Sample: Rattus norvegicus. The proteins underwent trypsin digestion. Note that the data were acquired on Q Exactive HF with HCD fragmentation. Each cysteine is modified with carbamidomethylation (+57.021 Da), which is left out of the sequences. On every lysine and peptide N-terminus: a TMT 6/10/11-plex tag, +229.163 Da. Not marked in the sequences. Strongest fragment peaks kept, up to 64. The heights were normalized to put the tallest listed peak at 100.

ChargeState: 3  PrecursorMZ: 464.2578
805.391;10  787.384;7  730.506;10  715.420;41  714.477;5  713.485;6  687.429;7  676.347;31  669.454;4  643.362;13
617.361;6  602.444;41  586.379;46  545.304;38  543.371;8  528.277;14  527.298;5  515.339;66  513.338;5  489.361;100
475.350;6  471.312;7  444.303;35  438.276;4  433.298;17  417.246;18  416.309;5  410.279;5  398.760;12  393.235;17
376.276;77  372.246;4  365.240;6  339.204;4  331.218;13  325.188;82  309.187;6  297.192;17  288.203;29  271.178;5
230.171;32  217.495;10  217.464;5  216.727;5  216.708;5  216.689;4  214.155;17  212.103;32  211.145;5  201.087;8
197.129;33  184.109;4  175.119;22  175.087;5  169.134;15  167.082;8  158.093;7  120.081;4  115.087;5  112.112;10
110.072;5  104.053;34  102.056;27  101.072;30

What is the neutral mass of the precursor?
That works out to 1389.752 Da: (m/z − 1.00728) × 3.

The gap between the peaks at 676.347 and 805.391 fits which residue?
It works out to 129.044, which fits glutamate (E) (residue mass 129.043).

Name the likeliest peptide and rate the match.
TLAAEMQELR
Assignment confidence: 99%

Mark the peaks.
101.07  imm. Q
102.06  imm. E
104.05  imm. M
158.09  y1-NH3
175.12  y1
230.17  intact tag
271.18  y2-NH3
288.20  y2
331.22  b1
416.31  a2
417.25  y3
444.30  b2
515.34  b3
527.30  y4-H2O
528.28  y4-NH3
545.30  y4
586.38  b4
676.35  y5
687.43  a5
715.42  b5
787.38  y6-H2O
805.39  y6